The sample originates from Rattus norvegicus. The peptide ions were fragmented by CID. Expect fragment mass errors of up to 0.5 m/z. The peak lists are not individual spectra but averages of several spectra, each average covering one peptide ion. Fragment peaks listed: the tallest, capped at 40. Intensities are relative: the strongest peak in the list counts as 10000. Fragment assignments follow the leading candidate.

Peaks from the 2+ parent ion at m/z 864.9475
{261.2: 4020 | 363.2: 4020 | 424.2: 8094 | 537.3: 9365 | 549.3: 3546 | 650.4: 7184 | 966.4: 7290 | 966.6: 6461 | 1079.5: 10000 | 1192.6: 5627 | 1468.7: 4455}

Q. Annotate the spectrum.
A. y3 at 363.2; y5 at 549.3; y8 at 966.4; y9 at 1079.5; y10 at 1192.6; y12 at 1468.7; b2 at 261.2; b3 at 424.2; b4 at 537.3; b5 at 650.4

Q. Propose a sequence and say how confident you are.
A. LFYLLLQEC[Carbamidomethyl]SVTDK, probability 99%